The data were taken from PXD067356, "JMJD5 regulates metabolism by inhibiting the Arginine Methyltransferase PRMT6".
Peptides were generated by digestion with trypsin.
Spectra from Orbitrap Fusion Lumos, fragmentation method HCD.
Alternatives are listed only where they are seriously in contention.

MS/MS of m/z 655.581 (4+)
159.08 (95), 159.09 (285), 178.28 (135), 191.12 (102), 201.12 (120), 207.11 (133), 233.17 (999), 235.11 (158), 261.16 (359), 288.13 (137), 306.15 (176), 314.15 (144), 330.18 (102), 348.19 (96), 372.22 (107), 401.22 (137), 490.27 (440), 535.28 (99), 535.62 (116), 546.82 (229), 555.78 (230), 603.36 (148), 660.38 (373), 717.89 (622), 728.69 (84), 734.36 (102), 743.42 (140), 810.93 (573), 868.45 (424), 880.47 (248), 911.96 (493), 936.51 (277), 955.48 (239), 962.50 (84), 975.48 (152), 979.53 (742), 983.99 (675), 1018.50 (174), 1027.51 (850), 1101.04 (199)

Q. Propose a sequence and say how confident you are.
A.
* LFSAFSGSSDWDNLIVHSRQPQK: almost certain

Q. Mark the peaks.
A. SA internal at 159.08, imm. W at 159.09, FS-CO internal at 207.11, a2 at 233.17, FS internal at 235.11, b2 at 261.16, FSA-H2O internal at 288.13, FSA internal at 306.15, b3-H2O at 330.18, b3 at 348.19, y3 at 372.22, b4-H2O at 401.22, y9++ at 546.82, y10++ at 603.36, y11++ at 660.38, y12++ at 717.89, y19+++ at 734.36, y6 at 743.42, y13++ at 810.93, y14++ at 868.45, y7 at 880.47, y15++ at 911.96, y16++ at 955.48, y17-NH3++ at 975.48, y17++ at 983.99, y18-H2O++ at 1018.50, y18++ at 1027.51, y19++ at 1101.04